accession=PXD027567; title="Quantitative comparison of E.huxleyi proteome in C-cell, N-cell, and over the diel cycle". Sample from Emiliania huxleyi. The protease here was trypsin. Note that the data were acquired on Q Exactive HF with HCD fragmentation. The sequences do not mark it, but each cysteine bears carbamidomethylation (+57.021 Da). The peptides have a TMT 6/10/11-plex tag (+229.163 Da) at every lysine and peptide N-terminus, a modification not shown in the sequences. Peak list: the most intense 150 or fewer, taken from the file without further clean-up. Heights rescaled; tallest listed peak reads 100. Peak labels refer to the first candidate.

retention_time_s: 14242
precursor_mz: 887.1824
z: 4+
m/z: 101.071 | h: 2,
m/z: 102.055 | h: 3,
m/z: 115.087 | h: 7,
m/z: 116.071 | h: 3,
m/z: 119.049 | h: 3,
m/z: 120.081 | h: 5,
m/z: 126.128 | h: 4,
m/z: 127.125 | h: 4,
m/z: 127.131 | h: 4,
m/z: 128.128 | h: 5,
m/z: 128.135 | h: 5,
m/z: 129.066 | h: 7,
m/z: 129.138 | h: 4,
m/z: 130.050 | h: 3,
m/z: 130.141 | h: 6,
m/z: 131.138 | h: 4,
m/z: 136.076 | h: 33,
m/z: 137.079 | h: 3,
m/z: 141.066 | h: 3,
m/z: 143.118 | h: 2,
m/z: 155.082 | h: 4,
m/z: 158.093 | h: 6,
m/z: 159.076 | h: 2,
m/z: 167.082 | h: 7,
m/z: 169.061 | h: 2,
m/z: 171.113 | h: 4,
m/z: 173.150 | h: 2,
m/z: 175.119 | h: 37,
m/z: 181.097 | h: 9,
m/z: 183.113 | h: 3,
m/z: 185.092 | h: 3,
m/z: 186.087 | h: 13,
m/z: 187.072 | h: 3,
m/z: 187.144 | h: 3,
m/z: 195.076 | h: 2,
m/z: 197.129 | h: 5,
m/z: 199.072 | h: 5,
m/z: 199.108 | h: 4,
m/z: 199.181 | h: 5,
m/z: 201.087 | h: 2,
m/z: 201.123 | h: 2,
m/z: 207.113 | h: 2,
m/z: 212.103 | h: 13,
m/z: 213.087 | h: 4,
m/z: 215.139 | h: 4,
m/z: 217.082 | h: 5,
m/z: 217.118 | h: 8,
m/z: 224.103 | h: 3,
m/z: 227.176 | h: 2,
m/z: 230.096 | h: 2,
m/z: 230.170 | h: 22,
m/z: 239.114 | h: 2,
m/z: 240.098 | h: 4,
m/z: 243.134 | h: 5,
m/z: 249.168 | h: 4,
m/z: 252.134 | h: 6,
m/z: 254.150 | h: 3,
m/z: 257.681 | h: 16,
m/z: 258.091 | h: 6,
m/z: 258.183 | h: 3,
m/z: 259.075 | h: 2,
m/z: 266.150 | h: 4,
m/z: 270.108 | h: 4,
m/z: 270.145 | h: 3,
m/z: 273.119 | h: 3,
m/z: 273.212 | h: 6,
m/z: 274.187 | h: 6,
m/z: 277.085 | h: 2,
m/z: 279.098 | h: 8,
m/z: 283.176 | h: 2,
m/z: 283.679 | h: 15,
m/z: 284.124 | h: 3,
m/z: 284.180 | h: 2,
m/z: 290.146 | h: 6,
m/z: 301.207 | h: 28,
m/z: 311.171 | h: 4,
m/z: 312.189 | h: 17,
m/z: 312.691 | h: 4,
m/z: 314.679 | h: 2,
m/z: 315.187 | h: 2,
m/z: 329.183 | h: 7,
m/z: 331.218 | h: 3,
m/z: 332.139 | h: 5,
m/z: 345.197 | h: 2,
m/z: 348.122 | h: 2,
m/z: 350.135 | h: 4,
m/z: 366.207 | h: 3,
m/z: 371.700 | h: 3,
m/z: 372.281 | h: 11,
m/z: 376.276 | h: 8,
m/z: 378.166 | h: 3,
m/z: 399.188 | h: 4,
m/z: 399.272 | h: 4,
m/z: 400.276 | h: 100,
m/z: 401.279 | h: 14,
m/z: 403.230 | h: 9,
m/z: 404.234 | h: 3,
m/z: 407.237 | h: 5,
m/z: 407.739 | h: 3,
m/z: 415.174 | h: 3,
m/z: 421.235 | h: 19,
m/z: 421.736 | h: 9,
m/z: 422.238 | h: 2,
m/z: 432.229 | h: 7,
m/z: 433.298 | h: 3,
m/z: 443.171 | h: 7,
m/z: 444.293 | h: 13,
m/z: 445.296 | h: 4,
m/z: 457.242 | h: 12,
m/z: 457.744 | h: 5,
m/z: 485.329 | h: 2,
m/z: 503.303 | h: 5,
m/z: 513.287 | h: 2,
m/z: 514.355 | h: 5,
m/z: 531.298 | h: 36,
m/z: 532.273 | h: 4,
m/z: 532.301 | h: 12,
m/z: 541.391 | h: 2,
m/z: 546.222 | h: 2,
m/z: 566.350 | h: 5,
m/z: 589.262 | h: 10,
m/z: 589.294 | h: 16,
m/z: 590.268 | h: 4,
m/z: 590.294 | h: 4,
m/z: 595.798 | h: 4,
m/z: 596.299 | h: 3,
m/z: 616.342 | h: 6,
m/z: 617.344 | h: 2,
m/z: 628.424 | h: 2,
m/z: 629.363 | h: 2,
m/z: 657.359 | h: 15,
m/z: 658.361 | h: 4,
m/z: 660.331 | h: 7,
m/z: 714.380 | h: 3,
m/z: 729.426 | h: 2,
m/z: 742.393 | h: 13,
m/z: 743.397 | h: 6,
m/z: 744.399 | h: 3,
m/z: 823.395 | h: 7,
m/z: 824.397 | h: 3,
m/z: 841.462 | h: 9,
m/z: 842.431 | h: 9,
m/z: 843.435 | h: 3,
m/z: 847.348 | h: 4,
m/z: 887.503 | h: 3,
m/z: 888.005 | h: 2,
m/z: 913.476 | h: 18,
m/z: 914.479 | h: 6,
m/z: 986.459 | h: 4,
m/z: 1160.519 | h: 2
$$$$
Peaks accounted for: 175.119 = y1 +R; 290.146 = y2 +D; 403.230 = y3 +L; 532.273 = y4 +E; 589.294 = y5 +G; 660.331 = y6 +A; 823.395 = y7 +Y; 986.459 = y8 +Y; 1160.519 = y10 +SS; 301.207 = b1 +A; 400.276 = b2 +V; 657.359 = b4 +PC; 714.380 = b5 +G; 842.431 = b6 +Q; 913.476 = b7 +A; 158.093 = y1-NH3; 273.119 = y2-NH3; 273.212 = a1; 372.281 = a2; 629.363 = a4; 252.134 = internal-APT-H2O; 270.145 = internal-APT; 348.122 = internal-AEM[+15.9949]; 399.188 = internal-PTAE; 443.171 = internal-PCGQ; 546.222 = internal-PTAEM[+15.9949]; 101.071 = immonium Q; 102.055 = immonium E; 136.076 = immonium Y; 230.170 = whole tag; 126.128 = reporter ion; 127.125 = reporter ion; 127.131 = reporter ion; 128.128 = reporter ion; 128.135 = reporter ion; 129.138 = reporter ion; 130.141 = reporter ion; 131.138 = reporter ion; 137.079 = immonium Y M+1; 401.279 = b2 M+1; 404.234 = y3 M+1; 590.294 = y5 M+1; 658.361 = b4 M+1; 824.397 = y7 M+1; 843.435 = b6 M+1; 914.479 = b7 M+1
Assignment: AVPCGQAPTAEM[+15.9949]ATELASELLSSYYAGELDR
How sure: strong
Modified residues: oxidation on M12
Molecular formula: C149[13C]4H242N37[15N]O54S2
Monoisotopic mass: 3544.6905 Da
Protein: F-ATPase gamma subunit (ATPase, R1DKU4)
Protein's organism: Emiliania huxleyi
Precursor neutral mass: 3544.700 Da